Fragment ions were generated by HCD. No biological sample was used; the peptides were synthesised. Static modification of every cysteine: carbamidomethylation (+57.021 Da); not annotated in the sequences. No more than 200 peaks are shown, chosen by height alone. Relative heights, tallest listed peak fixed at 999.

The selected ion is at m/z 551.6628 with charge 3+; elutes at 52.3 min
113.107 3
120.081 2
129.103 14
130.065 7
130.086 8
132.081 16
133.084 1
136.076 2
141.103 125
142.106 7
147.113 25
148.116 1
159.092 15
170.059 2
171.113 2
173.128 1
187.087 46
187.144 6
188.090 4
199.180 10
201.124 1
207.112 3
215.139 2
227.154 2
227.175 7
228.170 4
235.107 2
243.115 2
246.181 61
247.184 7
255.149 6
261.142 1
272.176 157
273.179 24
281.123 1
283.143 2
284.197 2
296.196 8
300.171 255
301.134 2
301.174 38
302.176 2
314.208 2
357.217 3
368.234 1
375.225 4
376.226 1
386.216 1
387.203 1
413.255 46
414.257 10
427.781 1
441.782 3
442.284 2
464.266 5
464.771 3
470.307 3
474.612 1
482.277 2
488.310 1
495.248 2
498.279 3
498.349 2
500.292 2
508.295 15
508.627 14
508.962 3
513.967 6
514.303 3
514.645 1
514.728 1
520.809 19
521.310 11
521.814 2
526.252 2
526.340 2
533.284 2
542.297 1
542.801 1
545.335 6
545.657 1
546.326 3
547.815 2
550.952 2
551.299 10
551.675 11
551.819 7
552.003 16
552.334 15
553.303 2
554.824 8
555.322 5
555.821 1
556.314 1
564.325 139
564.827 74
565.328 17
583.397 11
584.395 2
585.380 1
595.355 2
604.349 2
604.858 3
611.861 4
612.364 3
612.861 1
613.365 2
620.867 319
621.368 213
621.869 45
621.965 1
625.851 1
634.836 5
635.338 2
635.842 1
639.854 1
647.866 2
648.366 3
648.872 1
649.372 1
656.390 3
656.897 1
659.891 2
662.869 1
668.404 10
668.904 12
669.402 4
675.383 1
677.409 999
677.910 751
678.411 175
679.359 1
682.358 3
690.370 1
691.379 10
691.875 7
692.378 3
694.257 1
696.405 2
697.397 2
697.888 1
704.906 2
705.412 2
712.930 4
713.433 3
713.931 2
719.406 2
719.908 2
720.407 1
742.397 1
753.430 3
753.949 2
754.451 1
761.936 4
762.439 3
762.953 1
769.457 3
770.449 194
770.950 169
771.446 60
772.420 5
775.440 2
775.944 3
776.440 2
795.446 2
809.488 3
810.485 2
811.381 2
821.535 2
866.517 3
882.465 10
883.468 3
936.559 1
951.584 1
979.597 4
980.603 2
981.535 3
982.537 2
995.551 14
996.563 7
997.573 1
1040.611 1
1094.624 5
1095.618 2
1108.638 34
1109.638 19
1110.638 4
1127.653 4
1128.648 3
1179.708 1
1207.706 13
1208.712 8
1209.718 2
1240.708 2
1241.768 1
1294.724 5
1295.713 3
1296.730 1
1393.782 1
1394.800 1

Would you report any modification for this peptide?
No.

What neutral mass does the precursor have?
1651.967 Da, from (m/z − 1.00728) × 3.

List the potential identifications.
LWLLSLRPEGLEVK
Assignment confidence: 0.99

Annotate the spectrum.
- y1-H2O, 129.103
- y1-NH3, 130.086
- y1, 147.113
- y1 isotope, 148.116
- immonium W, 159.092
- int(GL), 171.113
- int(LS-CO), 173.128
- int(LL-CO), 199.180
- int(LS), 201.124
- int(LL), 227.175
- y2-H2O, 228.170
- y2, 246.181
- y2 isotope, 247.184
- a2, 272.176
- a2 isotope, 273.179
- int(LLS-H2O), 296.196
- b2, 300.171
- b2 isotope, 301.174
- b2 2nd isotope, 302.176
- int(LLS), 314.208
- y3-H2O, 357.217
- y3, 375.225
- y3 isotope, 376.226
- y7^2+, 386.216
- b3, 413.255
- b3 isotope, 414.257
- b7^2+, 441.782
- b7^2+ isotope, 442.284
- y8^2+, 464.266
- y8^2+ isotope, 464.771
- int(LSLR), 470.307
- y4, 488.310
- y13^3+, 513.967
- y13^3+ isotope, 514.303
- y9^2+, 520.809
- y9^2+ isotope, 521.310
- y9^2+ 2nd isotope, 521.814
- int(PEGLE), 526.252
- b4, 526.340
- y5, 545.335
- precursor-H2O^3+, 545.657
- y10^2+, 564.325
- y10^2+ isotope, 564.827
- y10^2+ 2nd isotope, 565.328
- b5-H2O, 595.355
- y11-H2O^2+, 611.861
- y11-H2O^2+ isotope, 612.364
- y11-H2O^2+ 2nd isotope, 612.861
- y11-H2O^2+ 3rd isotope, 613.365
- y11^2+, 620.867
- y11^2+ isotope, 621.368
- y11^2+ 2nd isotope, 621.869
- y12-H2O^2+, 668.404
- y12-H2O^2+ isotope, 668.904
- y12-H2O^2+ 2nd isotope, 669.402
- y12^2+, 677.409
- y12^2+ isotope, 677.910
- y12^2+ 2nd isotope, 678.411
- y13-NH3^2+, 761.936
- y13-NH3^2+ isotope, 762.439
- y13^2+, 770.449
- y13^2+ isotope, 770.950
- y13^2+ 2nd isotope, 771.446
- y9, 1040.611
- y10, 1127.653
- y10 isotope, 1128.648